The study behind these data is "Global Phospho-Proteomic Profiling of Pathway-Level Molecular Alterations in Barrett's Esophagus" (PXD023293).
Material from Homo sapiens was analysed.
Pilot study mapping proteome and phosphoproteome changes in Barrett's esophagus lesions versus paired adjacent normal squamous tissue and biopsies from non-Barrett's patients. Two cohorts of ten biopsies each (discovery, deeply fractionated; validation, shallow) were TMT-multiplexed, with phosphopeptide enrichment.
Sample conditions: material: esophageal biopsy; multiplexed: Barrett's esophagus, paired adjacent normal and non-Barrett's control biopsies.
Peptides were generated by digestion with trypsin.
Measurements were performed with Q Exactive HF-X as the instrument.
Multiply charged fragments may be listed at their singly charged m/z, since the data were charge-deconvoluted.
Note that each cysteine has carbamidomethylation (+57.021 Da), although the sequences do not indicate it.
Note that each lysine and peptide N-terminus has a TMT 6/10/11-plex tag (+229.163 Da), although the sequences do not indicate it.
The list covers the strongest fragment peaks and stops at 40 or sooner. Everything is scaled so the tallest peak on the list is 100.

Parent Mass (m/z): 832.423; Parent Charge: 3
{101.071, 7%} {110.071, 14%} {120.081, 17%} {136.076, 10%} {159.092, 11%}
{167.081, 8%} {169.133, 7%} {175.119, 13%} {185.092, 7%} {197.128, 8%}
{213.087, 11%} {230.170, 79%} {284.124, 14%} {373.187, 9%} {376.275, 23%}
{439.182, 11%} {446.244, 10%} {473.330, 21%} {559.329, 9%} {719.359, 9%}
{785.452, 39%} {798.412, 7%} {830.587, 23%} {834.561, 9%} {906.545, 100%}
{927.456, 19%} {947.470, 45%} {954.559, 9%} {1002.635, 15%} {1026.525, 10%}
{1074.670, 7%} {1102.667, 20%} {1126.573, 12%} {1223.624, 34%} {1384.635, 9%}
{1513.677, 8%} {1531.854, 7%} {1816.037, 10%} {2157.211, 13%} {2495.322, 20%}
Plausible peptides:
* SELCLDLPDPPEDPVALETR	0.90
Modifications: only the fixed ones
Formula: C105[13C]4H176N25[15N]O38S
Calculated monoisotopic mass: 2494.2464 Da
Cleavages seen: 8 of 19
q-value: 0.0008
Organism: Homo sapiens
Residues whose order the peaks leave open: S1-E2, L5-D6, L7-D9, P11-D13, P14-T19
Assignments: y1 = 175.119 | y7 = 785.452 | y10 = 1126.573 | y11 = 1223.624 | b2 = 446.244 | b3 = 559.329 | b4 = 719.359 | b6 = 947.470 | internal DPPE = 439.182 | cleaved tag = 230.170